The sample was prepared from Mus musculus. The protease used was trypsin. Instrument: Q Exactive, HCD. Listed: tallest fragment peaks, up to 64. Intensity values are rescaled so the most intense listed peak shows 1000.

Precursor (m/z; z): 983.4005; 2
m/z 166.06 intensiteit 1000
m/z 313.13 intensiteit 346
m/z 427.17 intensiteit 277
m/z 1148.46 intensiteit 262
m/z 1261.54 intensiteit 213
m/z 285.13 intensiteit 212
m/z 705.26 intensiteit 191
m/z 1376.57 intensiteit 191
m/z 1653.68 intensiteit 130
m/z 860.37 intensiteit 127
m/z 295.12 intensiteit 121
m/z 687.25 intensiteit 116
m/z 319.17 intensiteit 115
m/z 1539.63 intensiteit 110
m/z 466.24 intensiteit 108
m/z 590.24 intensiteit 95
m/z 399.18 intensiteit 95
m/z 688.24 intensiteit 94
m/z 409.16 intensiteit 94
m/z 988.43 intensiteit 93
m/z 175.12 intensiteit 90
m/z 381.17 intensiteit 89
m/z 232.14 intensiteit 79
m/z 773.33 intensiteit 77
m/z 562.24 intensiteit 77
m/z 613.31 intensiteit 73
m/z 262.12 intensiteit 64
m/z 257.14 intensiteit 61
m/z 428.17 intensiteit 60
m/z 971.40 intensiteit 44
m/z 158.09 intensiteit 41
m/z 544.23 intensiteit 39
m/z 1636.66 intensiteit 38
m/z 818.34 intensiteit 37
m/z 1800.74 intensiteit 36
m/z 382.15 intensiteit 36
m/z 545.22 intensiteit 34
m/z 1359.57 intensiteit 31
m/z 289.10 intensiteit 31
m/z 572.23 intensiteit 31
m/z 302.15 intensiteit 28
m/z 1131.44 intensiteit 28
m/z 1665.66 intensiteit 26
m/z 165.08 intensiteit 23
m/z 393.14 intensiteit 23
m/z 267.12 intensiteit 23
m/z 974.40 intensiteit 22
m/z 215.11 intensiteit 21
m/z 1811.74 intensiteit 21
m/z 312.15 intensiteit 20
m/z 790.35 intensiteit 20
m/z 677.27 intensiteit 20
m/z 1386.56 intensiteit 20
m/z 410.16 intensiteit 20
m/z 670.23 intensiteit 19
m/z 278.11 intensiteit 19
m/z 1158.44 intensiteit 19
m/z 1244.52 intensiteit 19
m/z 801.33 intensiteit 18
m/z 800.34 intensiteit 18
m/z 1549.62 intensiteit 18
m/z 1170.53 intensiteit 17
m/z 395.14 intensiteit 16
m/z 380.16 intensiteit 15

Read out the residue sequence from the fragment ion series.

The 2+ precursor ion, m/z 983.4005, has neutral mass 1964.786 Da.

The y series goes from the C-terminus, and its starting value is water plus a proton (19.018):
y1 175.12: +156.10 = R
y2 232.14: +57.02 = G
y3 319.17: +87.03 = S
y4 466.24: +147.07 = F
y5 613.31: +147.07 = F
y6 773.33: +160.02 = C(+57.02)
y7 860.37: +87.04 = S
y8 988.43: +128.06 = Q
y9 1148.46: +160.03 = C(+57.02)
y10 1261.54: +113.08 = L/I
y11 1376.57: +115.03 = D
y12 1539.63: +163.06 = Y
y13 1653.68: +114.05 = N
y14 1800.74: +147.06 = F
Intact peptide (MH+) less the final y ion: 165.05 = H with the terminal +27.99

b series, N-terminal end first, starting from the mass of a proton (1.007):
b1 166.06: +165.05 = H with the terminal +27.99
b2 313.13: +147.07 = F
b3 427.17: +114.04 = N
b4 590.24: +163.07 = Y
b5 705.26: +115.02 = D
b6 818.34: +113.08 = L/I

For the matched peptide, [+27.9949]-HFNYDIC[+57.0215]QSC[+57.0215]FFSGR, the calculated mass is 1964.793 Da. The steps do not tell L from I, so the letters chosen there are not shown by the ladders.

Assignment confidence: good, 90%
Matched peaks:
| m/z | ion |
|---|---|
| 166.06 | b1 |
| 313.13 | b2 |
| 427.17 | b3 |
| 1148.46 | y9 |
| 1261.54 | y10 |
| 285.13 | a2 |
| 705.26 | b5 |
| 1376.57 | y11 |
| 1653.68 | y13 |
| 860.37 | y7 |
| 295.12 | b2-H2O |
| 687.25 | b5-H2O |
| 319.17 | y3 |
| 1539.63 | y12 |
| 466.24 | y4 |
| 590.24 | b4 |
| 399.18 | a3 |
| 688.24 | b5-NH3 |
| 409.16 | b3-H2O |
| 988.43 | y8 |
| 175.12 | y1 |
| 232.14 | y2 |
| 773.33 | y6 |
| 562.24 | a4 |
| 613.31 | y5 |
| 262.12 | int FN |
| 971.40 | y8-NH3 |
| 158.09 | y1-NH3 |
| 1636.66 | y13-NH3 |
| 818.34 | b6 |
| 1800.74 | y14 |
| 289.10 | int C[+57.0215]Q |
| 572.23 | b4-H2O |
| 302.15 | y3-NH3 |
| 1131.44 | y9-NH3 |
| 393.14 | int NYD |
| 974.40 | precursor-H2O(2+) |
| 215.11 | y2-NH3 |
| 790.35 | a6 |
| 677.27 | a5 |
| 278.11 | int NY |
| 1244.52 | y10-NH3 |
| 800.34 | b6-H2O |
| 395.14 | int SC[+57.0215]F |